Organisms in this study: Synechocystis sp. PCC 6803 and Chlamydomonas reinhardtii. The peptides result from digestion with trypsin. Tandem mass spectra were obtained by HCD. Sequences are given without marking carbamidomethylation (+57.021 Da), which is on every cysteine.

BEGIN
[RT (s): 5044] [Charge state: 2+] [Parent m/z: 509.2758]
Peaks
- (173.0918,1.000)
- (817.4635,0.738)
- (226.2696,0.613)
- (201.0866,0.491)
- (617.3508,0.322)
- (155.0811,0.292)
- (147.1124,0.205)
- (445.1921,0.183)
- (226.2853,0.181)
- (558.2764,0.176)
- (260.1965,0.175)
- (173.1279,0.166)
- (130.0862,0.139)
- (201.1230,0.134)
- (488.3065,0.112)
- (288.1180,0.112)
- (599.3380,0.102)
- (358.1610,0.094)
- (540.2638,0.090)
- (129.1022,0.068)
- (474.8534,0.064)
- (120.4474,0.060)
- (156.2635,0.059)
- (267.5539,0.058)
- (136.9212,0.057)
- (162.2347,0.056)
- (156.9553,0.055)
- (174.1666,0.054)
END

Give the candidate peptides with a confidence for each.
AESLEDLLK 99%

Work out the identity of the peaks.
147.11 (y1) | 260.20 (y2) | 488.31 (y4) | 617.35 (y5) | 817.46 (y7) | 201.09 (b2) | 288.12 (b3) | 129.10 (y1-H2O) | 130.09 (y1-NH3) | 599.34 (y5-H2O) | 173.09 (a2) | 173.13 (int SL-CO) | 201.12 (int SL) | 358.16 (int LED) | 445.19 (int SLED)

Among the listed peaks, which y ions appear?
y1, y2, y4, y5 and y7.

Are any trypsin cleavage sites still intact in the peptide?
No site was missed.